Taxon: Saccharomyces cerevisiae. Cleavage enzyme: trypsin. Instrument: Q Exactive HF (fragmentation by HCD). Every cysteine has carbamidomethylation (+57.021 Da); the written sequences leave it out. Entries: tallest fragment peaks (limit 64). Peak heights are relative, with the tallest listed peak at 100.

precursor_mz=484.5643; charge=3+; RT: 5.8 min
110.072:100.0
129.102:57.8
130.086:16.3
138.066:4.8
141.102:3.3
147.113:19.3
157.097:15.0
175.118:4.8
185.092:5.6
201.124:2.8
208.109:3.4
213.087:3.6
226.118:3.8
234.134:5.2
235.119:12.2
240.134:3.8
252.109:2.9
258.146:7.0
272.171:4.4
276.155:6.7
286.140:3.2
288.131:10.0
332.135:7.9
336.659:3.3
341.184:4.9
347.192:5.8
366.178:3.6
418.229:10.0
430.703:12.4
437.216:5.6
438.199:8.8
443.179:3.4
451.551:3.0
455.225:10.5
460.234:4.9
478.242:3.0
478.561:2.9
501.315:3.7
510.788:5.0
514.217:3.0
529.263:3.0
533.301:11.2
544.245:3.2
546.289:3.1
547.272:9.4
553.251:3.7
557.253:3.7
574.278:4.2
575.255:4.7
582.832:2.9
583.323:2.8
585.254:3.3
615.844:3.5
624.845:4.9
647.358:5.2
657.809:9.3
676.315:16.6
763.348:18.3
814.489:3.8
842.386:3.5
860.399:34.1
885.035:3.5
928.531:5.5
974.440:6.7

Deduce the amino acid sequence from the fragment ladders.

The precursor is at m/z 484.5643, its charge is 3+, and its neutral mass is 1450.671 Da.

We read the y series from the C-terminus, starting from water plus a proton (19.018):
y1 147.113: +128.095 = K
y2 276.155: +129.042 = E
y3 347.192: +71.037 = A
y4 418.229: +71.037 = A
y5 547.272: +129.043 = E
y6 676.315: +129.043 = E
y7 763.348: +87.033 = S
y8 860.399: +97.051 = P
y9 974.440: +114.041 = N
Subtracting the last y ion from MH+: 477.24 = a gap (residues unknown)

b ions: N-terminus first, starting mass one proton (1.007):
b2 235.119: +234.112 = tentatively A + Y, or F + S, or H + P, order unknown
b4 478.242: +243.123 = tentatively D + K, or R + S, order unknown

Result: (234.112 Da)(243.123 Da)NPSEEAAEK, incomplete where a mass is shown.

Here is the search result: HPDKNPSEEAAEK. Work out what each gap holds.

- HP: calculated 234.112, observed 234.112
- DK: calculated 243.122, observed 243.123
Calculated mass 1450.669 Da; observed 1450.671 Da.

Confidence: very high
Annotated peaks: 110.072 imm. H, 129.102 y(1)-H2O, 860.399 y(8), 147.113 y(1), 763.348 y(7), 676.315 y(6), 130.086 y(1)-NH3, 157.097 internal PS-CO, 430.703 y(8)^2, 235.119 b(2), 455.225 internal PDKN, 288.131 b(5)-NH3^2, 418.229 y(4), 547.272 y(5), 657.809 y(12)^2, 332.135 b(3)-H2O, 258.146 y(2)-H2O, 974.440 y(9), 276.155 y(2), 347.192 y(3), 185.092 internal PS, 341.184 internal PDK, 460.234 b(4)-H2O, 575.255 b(5)-NH3, 574.278 b(5)-H2O, 553.251 b(10)^2, 213.087 internal PD, 842.386 y(8)-H2O, 443.179 internal PSEE, 336.659 b(6)-NH3^2, 585.254 internal PSEEAA, 544.245 b(10)-H2O^2, 478.242 b(4), 514.217 internal PSEEA, 529.263 y(5)-H2O, 478.561 precursor-H2O^3